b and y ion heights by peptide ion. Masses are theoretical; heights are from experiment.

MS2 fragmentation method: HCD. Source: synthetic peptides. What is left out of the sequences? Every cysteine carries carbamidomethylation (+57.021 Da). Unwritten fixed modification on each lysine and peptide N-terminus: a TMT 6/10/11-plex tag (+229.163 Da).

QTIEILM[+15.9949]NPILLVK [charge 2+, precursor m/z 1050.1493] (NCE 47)
• 358.229 68 b1
• 376.276 50 y1
• 459.276 67 b2
• 475.344 23 y2
• 572.361 36 b3
• 588.428 16 y3
• 701.403 100 b4
• 701.512 7 y4
• 814.487 39 b5
• 911.649 4 y6
• 927.571 16 b6
• 1074.607 1 b7
• 1188.650 1 b8

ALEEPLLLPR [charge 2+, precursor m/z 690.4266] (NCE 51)
• 175.119 44 y1
• 272.172 40 y2
• 301.207 73 b1
• 385.256 7 y3
• 414.291 47 b2
• 498.340 4 y4
• 543.334 78 b3
• 611.424 2 y5
• 672.377 100 b4
• 708.477 15 y6
• 769.429 26 b5
• 837.519 3 y7
• 882.513 8 b6

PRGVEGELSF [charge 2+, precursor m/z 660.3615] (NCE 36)
• 166.086 31 y1
• 253.118 28 y2
• 384.732 12 b5 2+
• 413.243 8 b6 2+
• 477.764 100 b7 2+
• 483.324 3 b2
• 534.306 35 b8 2+
• 577.822 24 b9 2+
• 639.414 2 b4
• 768.457 9 b5
• 825.478 12 b6
• 954.521 84 b7
• 1067.605 13 b8
• 1154.637 5 b9